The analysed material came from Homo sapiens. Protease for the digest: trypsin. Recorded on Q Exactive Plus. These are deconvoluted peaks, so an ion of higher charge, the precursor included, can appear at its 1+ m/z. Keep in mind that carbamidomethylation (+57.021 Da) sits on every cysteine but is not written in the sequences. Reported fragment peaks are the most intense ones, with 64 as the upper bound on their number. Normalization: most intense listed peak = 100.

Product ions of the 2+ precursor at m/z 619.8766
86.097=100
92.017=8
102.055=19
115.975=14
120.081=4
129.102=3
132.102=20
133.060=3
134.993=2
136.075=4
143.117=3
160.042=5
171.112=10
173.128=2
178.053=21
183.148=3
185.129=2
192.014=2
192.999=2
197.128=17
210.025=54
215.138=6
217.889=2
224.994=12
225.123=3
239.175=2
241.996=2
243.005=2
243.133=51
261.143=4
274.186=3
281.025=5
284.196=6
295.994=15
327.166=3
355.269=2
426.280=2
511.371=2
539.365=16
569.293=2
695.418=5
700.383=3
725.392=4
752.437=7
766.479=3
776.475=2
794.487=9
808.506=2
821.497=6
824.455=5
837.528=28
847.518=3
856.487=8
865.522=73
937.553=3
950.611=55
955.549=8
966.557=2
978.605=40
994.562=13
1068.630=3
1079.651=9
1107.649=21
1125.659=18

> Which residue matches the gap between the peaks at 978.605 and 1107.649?
Observed difference: 129.044. Matching residue: glutamate (E). Residue mass: 129.043.

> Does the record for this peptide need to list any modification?
None to report.

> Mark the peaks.
y1 (132.102); y2 (261.143); y7 (700.383); y8 (856.487); y9 (955.549); y10 (1068.630); y11 (1125.659); b2 (171.112); b3 (284.196); b5 (539.365); b8 (794.487); b9 (865.522); b10 (978.605); b11 (1107.649); y2-H2O (243.133); b8-H2O (776.475); b9-H2O (847.518); a2 (143.117); a5 (511.371); a9 (837.528); a10 (950.611); a11 (1079.651); internal-AL (185.129); internal-PGTA (327.166); internal-GLVR (426.280); internal-PGTALE (569.293); imm. L/I (86.097); imm. E (102.055)

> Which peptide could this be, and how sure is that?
{"IGLVRPGTALEL": "99%"}

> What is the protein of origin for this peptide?
Desmoplakin (DSP, P15924), residues 2280 to 2291.

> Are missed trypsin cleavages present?
None were missed.

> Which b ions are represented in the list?
b2, b3, b5, b8, b9, b10 and b11.

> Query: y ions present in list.
y1, y2, y7, y8, y9, y10 and y11.